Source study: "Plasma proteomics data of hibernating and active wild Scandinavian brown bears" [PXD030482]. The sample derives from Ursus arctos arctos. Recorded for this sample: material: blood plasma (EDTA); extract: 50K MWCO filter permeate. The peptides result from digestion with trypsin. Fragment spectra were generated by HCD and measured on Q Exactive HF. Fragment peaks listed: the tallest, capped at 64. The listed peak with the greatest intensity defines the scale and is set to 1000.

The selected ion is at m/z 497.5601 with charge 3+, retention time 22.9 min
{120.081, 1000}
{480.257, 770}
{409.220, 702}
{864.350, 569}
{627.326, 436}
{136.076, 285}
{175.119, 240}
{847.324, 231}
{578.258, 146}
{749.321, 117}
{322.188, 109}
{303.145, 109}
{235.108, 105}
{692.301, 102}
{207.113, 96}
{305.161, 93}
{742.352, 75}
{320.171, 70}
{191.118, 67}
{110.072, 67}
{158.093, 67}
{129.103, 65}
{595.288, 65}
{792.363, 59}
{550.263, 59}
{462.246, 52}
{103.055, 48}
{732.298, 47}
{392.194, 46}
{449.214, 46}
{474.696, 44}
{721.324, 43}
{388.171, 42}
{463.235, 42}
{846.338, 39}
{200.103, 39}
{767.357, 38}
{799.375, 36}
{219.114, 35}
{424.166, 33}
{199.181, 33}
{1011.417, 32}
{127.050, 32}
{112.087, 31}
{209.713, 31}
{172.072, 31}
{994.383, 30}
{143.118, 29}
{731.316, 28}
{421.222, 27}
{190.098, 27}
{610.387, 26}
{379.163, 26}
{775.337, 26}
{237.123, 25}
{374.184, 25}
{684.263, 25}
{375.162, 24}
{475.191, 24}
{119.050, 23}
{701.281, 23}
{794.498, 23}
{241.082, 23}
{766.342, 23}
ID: YREENGDFASFR
Certainty: very high
Modified residues: none
Elemental formula: C65H91N19O22
Precursor mass error: -0.1 ppm
Share of listed intensity explained: 87%
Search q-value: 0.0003
Neutral mass: 1489.658 Da
Residues the ladder does not order: Y1-R2
Fragment matches:
ion	m/z
R-NH3 immonium	112.087
F immonium	120.081
Y immonium	136.076
y1-NH3+	158.093
internal-NG	172.072
y1+	175.119
internal-FA-CO	191.118
internal-SF-CO	207.113
internal-FA	219.114
internal-SF	235.108
b2-NH3+	303.145
y2-NH3+	305.161
b2+	320.171
y2+	322.188
b6++	375.162
y3-NH3+	392.194
y3+	409.220
a3+	421.222
b7-NH3++	424.166
b3+	449.214
y4-H2O+	462.246
y4-NH3+	463.235
y4+	480.257
a4+	550.263
b4+	578.258
y5+	627.326
b5+	692.301
a6+	721.324
b6-H2O+	731.316
b6-NH3+	732.298
y6+	742.352
b6+	749.321
y7+	799.375
b7-H2O+	846.338
b7-NH3+	847.324
b7+	864.350
b8-NH3+	994.383
b8+	1011.417